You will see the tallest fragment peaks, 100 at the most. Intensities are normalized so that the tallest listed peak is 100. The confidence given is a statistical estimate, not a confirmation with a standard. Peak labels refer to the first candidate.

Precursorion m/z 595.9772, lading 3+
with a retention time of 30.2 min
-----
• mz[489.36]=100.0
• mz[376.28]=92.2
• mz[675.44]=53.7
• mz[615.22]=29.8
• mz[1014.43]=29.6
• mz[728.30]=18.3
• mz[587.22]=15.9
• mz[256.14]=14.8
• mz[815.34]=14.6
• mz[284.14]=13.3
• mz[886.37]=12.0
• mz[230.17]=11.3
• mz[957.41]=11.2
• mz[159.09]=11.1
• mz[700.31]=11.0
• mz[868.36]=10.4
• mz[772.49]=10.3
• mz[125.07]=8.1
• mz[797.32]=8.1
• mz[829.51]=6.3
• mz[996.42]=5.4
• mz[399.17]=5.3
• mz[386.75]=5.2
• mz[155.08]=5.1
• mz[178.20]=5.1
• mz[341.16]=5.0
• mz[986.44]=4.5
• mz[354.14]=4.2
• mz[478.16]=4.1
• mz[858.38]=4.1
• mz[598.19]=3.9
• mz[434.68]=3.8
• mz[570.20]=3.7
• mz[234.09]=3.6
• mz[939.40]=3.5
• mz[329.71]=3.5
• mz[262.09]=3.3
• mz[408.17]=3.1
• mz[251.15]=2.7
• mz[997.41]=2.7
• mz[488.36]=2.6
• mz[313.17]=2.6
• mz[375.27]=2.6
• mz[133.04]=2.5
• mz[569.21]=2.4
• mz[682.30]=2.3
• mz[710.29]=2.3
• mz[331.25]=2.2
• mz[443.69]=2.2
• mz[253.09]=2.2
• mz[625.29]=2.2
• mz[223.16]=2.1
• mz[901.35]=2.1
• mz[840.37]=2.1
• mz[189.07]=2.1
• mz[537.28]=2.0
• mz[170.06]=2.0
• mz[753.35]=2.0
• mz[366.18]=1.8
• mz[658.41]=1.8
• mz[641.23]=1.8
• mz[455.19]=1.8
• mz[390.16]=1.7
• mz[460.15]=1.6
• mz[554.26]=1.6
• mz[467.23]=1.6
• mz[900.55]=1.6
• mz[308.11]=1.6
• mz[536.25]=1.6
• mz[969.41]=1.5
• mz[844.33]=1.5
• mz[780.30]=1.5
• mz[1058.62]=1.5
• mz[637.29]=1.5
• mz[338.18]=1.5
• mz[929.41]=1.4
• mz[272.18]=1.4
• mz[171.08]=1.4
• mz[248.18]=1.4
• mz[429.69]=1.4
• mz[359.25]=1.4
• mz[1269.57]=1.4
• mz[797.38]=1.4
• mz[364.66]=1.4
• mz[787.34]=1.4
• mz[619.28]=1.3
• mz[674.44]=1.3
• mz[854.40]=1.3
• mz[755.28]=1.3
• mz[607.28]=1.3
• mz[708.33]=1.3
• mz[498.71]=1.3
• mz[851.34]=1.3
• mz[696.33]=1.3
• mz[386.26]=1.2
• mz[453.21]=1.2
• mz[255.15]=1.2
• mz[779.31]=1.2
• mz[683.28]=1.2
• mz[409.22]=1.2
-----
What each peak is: y1 = 376.28; y2 = 489.36; y3 = 675.44; y4 = 772.49; y4²⁺ = 386.75; y5 = 829.51; y6 = 900.55; y8 = 1058.62; b2 = 262.09; b4 = 478.16; b5 = 615.22; b5²⁺ = 308.11; b6 = 728.30; b6²⁺ = 364.66; b7 = 815.34; b7²⁺ = 408.17; b8 = 886.37; b8²⁺ = 443.69; b9 = 957.41; b10 = 1014.43; y1-NH3 = 359.25; y3-NH3 = 658.41; y3-NH3²⁺ = 329.71; b4-H2O = 460.15; b6-H2O = 710.29; b7-H2O = 797.32; b7-H2O²⁺ = 399.17; b8-H2O = 868.36; b8-H2O²⁺ = 434.68; b9-H2O = 939.40; b10-H2O = 996.42; b10-H2O²⁺ = 498.71; a1 = 133.04; a2 = 234.09; a5 = 587.22; a6 = 700.31; a7 = 787.34; a8 = 858.38; a9 = 929.41; a10 = 986.44; GP internal = 155.08; HI-CO internal = 223.16; HI internal = 251.15; DH internal = 253.09; PW-CO internal = 256.14; PW internal = 284.14; HIS internal = 338.18; GPW internal = 341.16; TDH internal = 354.14; DHI internal = 366.18; HISA internal = 409.22; DHIS internal = 453.21; TTDH internal = 455.19; TDHI internal = 467.23; immonium W = 159.09; cleaved tag = 230.17
Match: C(cam)TTDHISAAGPWLK(tmt)
Probability correct: 99%
Precursor mass error: +0.9 ppm; Explained intensity: 87%; Backbone bonds with an ion: 11 of 13; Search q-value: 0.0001

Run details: Organism of origin: Mus musculus. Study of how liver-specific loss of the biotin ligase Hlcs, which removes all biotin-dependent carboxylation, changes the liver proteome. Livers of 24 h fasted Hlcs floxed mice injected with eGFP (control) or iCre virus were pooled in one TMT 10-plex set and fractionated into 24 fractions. Recorded for this sample: run type: fraction series; material: liver; genotype: Hlcs floxed; time: 24 h fasted; tmt mix: eGFP-injected control and iCre-injected Hlcs liver knockout; fraction: 1. Proteins were proteolysed with trypsin. Spectra from Orbitrap Fusion Lumos, fragmentation method HCD.